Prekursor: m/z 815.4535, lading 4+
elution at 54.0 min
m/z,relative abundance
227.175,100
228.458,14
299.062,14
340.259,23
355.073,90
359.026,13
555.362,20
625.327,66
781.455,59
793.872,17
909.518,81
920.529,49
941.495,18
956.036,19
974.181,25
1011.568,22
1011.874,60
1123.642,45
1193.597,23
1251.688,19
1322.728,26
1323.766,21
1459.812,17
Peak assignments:
227.175  b2
340.259  b3
555.362  y5
625.327  b11²⁺
781.455  y7
909.518  y9
920.529  y18²⁺
956.036  y19²⁺
1123.642  y11
1251.688  y12
1322.728  y13
1459.812  y14
Candidates:
1. LILVTDRHDADVAPLVAHAQTIGAPELAVPR [probable, 90%]
Precursor error: -1.1 ppm
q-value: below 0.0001
Taxon: Caulobacter vibrioides
Order not shown by the fragments: V4-D11, P14-A17, T21-I22, G23-A24, P25-E26, L27-R31

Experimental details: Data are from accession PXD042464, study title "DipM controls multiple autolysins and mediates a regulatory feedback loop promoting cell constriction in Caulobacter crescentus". The material is from Caulobacter vibrioides. Conditions of this sample: strain: NA1000 derivative; material: cells; extract: anti-FLAG co-immunoprecipitation after formaldehyde crosslinking. The proteins were cleaved with trypsin. Data were collected with HCD fragmentation on Q Exactive Plus.